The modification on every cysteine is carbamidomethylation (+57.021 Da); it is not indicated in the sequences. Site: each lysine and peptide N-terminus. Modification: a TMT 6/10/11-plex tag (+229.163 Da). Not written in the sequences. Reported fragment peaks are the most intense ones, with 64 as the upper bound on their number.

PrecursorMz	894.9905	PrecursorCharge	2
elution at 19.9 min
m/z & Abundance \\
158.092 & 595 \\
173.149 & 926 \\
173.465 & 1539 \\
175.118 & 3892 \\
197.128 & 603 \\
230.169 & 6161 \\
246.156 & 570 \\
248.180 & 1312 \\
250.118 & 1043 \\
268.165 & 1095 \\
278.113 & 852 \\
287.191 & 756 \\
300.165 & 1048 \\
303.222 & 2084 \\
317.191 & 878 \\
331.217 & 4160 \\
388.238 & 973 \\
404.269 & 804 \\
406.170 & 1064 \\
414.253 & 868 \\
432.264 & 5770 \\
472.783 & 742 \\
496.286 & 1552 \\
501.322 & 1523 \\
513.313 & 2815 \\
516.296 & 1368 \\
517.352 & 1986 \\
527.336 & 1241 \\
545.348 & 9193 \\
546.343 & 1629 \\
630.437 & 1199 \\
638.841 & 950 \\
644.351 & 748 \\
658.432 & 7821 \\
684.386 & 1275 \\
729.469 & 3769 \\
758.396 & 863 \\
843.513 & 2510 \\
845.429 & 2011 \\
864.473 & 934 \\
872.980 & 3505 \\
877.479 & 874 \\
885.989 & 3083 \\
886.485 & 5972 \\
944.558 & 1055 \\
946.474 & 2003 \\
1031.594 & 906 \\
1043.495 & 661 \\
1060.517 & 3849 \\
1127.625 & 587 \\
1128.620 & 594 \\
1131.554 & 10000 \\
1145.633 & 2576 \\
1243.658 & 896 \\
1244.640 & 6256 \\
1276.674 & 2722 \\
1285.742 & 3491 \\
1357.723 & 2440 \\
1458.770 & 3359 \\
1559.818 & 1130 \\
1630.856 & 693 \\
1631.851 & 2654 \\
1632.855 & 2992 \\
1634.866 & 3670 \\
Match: TTLIANTSNMPVAAR
How sure: very high, 99%
Mods: only the fixed ones
Molecular formula: C73[13C]4H134N21[15N]O24S
Calculated monoisotopic mass: 1787.9767 Da
Intensity explained: 75%
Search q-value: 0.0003
Organism: Chaetomium thermophilum
Observed mass: 1787.966 Da
Residues the ladder does not order: P11-V12
Fragment matches: 1131.554 -> y11, 545.348 -> b3, 658.432 -> b4, 1244.640 -> y12, 230.169 -> intact tag, 886.485 -> precursor-NH3^2+, 432.264 -> b2, 331.217 -> b1, 175.118 -> y1, 1060.517 -> y10, 729.469 -> b5, 1458.770 -> y14, 885.989 -> precursor-H2O^2+, 513.313 -> y5, 1276.674 -> b10, 1145.633 -> b9, 843.513 -> b6, 1357.723 -> y13, 303.222 -> a1, 845.429 -> y8, 946.474 -> y9, 517.352 -> a3, 496.286 -> y5-NH3, 527.336 -> b3-H2O, 630.437 -> a4, 268.165 -> int(PVA), 944.558 -> b7, 300.165 -> y3-NH3, 1031.594 -> b8, 317.191 -> y3, 414.253 -> b2-H2O, 758.396 -> y7, 404.269 -> a2, 644.351 -> y6, 1043.495 -> y10-NH3, 197.128 -> int(PV), 158.092 -> y1-NH3, 1128.620 -> b9-H2O 13C, 1127.625 -> b9-H2O, 246.156 -> y2

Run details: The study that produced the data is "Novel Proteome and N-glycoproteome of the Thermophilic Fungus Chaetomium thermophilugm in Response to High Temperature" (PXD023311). Sample organism: Thermochaetoides thermophila. Recorded for this sample: strain: CGMCC 3.17990; material: mycelium; medium: CCM medium; time: 3 days growth; temperature: 30, 50 and 55 °C mixed in one TMT set; fraction: 11. The sample was digested using trypsin. Setup: Q Exactive Plus, HCD.